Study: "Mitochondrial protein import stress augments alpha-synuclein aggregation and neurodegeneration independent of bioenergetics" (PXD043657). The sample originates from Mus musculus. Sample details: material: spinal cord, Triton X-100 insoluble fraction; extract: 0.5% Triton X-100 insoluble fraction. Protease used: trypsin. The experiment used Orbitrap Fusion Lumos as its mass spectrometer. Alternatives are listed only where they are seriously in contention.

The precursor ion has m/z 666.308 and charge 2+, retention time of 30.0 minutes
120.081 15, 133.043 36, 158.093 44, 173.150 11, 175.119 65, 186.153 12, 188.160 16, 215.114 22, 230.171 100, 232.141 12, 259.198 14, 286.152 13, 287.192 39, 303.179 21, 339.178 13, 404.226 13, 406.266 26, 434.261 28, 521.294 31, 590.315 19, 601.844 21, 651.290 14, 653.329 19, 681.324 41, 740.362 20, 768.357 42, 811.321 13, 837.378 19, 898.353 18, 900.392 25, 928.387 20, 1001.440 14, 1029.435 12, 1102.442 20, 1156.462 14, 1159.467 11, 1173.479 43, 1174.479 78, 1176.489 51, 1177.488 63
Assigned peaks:
230.17	whole tag
175.12	y1
158.09	y1-NH3
768.36	b5
681.32	b4
287.19	b1
133.04	C(cam) immonium
521.29	b3
434.26	b2
406.27	a2
900.39	a6
215.11	y2-NH3
303.18	y3
740.36	a5
928.39	b6
653.33	a4
898.35	y8
120.08	F immonium
259.20	a1
651.29	y6
1001.44	a7
286.15	y3-NH3
811.32	y7
404.23	y4
1029.44	b7
232.14	y2
Match: [TMT6plex]-GFSC[Carbamidomethyl]SC[Carbamidomethyl]TAGR - 99%
PTMs: a TMT 6/10/11-plex tag on the N-terminus, carbamidomethylation on C4 and carbamidomethylation on C6; Theoretical neutral mass: 1330.5961 Da; From protein: Agrin (Agrn, A2ASQ1); Protein positions: 1234-1243; Order not fixed by the main ion series: none